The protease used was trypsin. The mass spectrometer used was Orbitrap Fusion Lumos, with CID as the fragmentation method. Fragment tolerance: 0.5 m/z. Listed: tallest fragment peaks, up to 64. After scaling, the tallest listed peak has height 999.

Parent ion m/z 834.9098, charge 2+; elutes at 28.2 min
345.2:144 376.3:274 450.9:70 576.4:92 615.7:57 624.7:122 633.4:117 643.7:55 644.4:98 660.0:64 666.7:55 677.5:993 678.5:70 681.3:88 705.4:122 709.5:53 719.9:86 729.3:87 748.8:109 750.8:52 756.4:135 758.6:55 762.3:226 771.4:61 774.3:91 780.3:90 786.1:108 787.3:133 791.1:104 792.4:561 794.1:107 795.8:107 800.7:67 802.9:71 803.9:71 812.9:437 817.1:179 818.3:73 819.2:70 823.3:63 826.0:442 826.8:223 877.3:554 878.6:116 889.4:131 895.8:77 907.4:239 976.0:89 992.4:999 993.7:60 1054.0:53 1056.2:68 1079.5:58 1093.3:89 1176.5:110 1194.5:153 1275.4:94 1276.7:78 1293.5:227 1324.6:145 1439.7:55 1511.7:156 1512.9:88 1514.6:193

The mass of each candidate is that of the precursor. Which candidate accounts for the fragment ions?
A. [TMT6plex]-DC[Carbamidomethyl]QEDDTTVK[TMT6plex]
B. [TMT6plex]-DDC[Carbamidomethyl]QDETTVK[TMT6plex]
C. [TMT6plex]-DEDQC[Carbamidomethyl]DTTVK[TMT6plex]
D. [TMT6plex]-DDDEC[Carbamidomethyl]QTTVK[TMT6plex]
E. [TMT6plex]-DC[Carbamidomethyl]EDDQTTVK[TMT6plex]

Option A. The number of matched b and y ions is 14 for A, 10 for B, 11 for C, 9 for D and 10 for E.

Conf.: confident, 99%
Matched peaks: 376.3 is y1 +K[TMT6plex] | 576.4 is y3 +TV | 677.5 is y4 +T | 792.4 is y5 +D | 907.4 is y6 +D | 1324.6 is y9 +C[Carbamidomethyl]QE | 345.2 is b1 +[TMT6plex]-D | 633.4 is b3 +C[Carbamidomethyl]Q | 762.3 is b4 +E | 877.3 is b5 +D | 992.4 is b6 +D | 1093.3 is b7 +T | 1194.5 is b8 +T | 1293.5 is b9 +V | 889.4 is y6-H2O | 1176.5 is b8-H2O | 1275.4 is b9-H2O | 826.0 is p-H2O²⁺ | 678.5 is y4 iso1